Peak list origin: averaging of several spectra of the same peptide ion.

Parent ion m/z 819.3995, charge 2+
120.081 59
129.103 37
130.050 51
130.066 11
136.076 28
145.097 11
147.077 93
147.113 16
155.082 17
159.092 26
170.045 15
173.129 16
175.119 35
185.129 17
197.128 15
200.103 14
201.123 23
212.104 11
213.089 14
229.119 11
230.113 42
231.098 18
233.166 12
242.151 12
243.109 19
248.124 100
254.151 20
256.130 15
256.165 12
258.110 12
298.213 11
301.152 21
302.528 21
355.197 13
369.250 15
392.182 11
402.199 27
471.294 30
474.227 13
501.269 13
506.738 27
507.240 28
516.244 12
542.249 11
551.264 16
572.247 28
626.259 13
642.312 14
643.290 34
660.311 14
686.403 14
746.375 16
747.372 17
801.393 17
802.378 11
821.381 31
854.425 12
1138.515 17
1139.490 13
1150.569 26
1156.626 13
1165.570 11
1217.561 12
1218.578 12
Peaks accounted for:
y1 +Q	147.077
y2 +T	248.124
b2 +QA	200.103
b6	660.311
y1-NH3	130.050
y2-H2O	230.113
y2-NH3	231.098
y3-H2O	301.152
y4-H2O	402.199
y5-H2O	501.269
b5-NH3	572.247
b6-NH3	643.290
int VT-CO	173.129
int VT	201.123
int NQ	243.109
F immonium	120.081
W immonium	159.092
Sequence: QAFNQAWTTAVTATQ
Confidence in the match: 0.90
Modifications: none
Matched intensity: 43%
Cleavages seen: 4 of 14
Source protein: Uncharacterized protein YiaF (yiaF, P0ADK0)
Residues: 222-236
Species: Escherichia coli
Residues the ladder does not order: Q1-A2, F3-A6, W7-A13

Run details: The sample under study is from Escherichia coli. Method used for fragmentation: HCD.